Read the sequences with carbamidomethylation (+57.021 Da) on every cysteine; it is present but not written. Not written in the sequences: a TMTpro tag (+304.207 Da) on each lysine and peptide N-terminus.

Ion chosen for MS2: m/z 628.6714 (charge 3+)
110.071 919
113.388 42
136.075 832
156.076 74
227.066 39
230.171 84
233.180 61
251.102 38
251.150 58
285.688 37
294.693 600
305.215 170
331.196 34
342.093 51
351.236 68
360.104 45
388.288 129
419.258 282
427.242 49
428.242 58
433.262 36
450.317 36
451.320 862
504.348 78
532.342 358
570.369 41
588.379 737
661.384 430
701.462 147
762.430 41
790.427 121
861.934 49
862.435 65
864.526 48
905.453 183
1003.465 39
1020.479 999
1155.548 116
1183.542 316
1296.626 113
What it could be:
- NLEEDDYLHK (0.99)
Modifications: only the fixed ones
Calculated monoisotopic mass: 1882.9922 Da
Mass error: +0.1 ppm
Matched intensity: 90%
Protein's organism: Homo sapiens
Measured neutral mass: 1882.992 Da
Annotated peaks:
110.071 → Imm-H
136.075 → Imm-Y
251.150 → int LH
294.693 → y2²⁺
305.215 → intact tag
342.093 → int EDD-H2O
351.236 → y3²⁺
360.104 → int EDD
419.258 → b1
451.320 → y1
504.348 → a2
532.342 → b2
570.369 → y2-H2O
588.379 → y2
661.384 → b3
701.462 → y3
762.430 → a4
790.427 → b4
864.526 → y4
905.453 → b5
1020.479 → b6
1155.548 → a7
1183.542 → b7
1296.626 → b8

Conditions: The material is from Homo sapiens. Enzymatic digestion was performed using trypsin. Frag. method: HCD.